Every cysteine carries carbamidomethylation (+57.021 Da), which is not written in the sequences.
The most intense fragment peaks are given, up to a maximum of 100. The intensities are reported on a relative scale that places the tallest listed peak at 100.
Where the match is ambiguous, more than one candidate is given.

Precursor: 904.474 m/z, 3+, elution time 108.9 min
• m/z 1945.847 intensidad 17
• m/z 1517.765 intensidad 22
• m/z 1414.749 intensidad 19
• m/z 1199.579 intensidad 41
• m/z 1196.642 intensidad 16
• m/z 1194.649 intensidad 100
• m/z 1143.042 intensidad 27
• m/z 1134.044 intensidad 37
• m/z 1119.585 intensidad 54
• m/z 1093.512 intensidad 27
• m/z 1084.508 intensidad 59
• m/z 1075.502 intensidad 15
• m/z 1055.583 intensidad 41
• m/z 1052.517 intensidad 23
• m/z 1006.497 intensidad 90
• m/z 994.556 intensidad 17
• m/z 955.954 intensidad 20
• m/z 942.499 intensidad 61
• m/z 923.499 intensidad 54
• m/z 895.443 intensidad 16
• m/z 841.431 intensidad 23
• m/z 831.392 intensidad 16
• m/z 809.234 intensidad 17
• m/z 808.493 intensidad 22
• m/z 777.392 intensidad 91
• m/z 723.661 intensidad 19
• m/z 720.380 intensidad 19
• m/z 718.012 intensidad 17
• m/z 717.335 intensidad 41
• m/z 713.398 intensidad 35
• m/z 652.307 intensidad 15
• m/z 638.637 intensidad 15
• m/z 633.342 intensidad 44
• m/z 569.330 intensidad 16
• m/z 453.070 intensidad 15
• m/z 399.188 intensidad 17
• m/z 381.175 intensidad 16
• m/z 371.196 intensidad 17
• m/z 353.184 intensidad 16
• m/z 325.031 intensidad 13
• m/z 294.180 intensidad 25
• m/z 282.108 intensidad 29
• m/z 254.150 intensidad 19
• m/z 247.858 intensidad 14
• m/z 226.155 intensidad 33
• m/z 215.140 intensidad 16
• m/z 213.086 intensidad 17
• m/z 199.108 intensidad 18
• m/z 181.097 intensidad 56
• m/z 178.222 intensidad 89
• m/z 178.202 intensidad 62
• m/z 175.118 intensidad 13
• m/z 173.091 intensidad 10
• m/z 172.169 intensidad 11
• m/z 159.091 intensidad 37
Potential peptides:
#1 GTLPKPTLWAEPDSVITQGSPM[Oxidation]TLR - 0.80
#2 GTLPKPTLWAEPDSVITQGSP[Oxidation]MTLR - 0.05
Observed mass: 2710.400 Da
Fragment assignments for the first candidate:
W immonium: 159.091
y1: 175.118
b3-H2O: 254.150
internal PDSV: 399.188
y5: 633.342
y7-CH4SO: 713.398
y6: 720.380
y7: 777.392
b8: 808.493
y9-CH4SO: 942.499
y9: 1006.497
y10-CH4SO: 1055.583
y10: 1119.585
b11: 1194.649
y14: 1517.765

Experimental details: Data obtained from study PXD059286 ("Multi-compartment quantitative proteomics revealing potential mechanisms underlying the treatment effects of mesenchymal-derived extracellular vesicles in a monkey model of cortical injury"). Sample species: Macaca mulatta. The protein sample was treated with trypsin for digestion. The instrument in this experiment was Orbitrap Fusion Lumos; ions were fragmented by HCD.